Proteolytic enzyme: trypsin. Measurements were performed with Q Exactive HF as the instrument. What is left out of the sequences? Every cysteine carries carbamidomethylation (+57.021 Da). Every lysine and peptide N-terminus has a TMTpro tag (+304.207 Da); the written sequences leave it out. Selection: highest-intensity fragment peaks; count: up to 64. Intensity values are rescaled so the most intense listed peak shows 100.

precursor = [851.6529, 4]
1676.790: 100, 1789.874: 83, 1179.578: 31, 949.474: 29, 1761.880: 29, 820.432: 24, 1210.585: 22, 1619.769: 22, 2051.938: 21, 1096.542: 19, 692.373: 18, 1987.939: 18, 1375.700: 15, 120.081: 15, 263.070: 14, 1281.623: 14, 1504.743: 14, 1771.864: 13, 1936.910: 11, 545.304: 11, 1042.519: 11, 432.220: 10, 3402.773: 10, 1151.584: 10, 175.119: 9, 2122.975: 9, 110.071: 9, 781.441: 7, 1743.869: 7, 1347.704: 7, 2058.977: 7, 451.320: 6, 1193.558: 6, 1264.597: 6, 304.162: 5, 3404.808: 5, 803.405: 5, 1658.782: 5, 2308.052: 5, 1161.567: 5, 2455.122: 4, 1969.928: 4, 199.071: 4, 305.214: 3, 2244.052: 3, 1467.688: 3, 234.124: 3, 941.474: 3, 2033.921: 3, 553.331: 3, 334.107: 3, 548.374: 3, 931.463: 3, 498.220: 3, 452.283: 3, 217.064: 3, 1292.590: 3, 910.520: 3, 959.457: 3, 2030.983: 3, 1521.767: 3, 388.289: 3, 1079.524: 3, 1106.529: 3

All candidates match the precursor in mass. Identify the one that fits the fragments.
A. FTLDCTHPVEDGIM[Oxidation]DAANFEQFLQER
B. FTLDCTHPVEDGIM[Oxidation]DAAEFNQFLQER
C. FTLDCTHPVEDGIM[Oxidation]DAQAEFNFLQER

Selected: A, FTLDCTHPVEDGIM[Oxidation]DAANFEQFLQER.

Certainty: 0.99
Peak assignments: imm. H (110.071), imm. F (120.081), y(1) (175.119), internal M[Oxidation]D (263.070), y(2) (304.162), intact tag (305.214), internal M[Oxidation]DA (334.107), y(3) (432.220), b(1) (452.283), internal PVEDG (498.220), y(4) (545.304), b(2) (553.331), y(5) (692.373), b(4) (781.441), y(6)-NH3 (803.405), y(6) (820.432), y(7)-H2O (931.463), b(5) (941.474), y(7) (949.474), b(6) (1042.519), y(8)-NH3 (1079.524), y(8) (1096.542), a(7) (1151.584), b(7)-H2O (1161.567), b(7) (1179.578), y(9)-NH3 (1193.558), y(9) (1210.585), y(10)-NH3 (1264.597), y(10) (1281.623), b(20)^2+ (1292.590), a(9) (1347.704), b(9) (1375.700), y(12) (1467.688), b(10) (1504.743), b(11) (1619.769), b(12)-H2O (1658.782), b(12) (1676.790), a(13) (1761.880), b(13)-H2O (1771.864), b(13) (1789.874), b(14) (1936.910), b(15)-CH4SO (1987.939), b(15)-H2O (2033.921), b(15) (2051.938), b(16)-CH4SO (2058.977), b(16) (2122.975), b(18)-CH4SO (2244.052), b(18) (2308.052), b(19) (2455.122)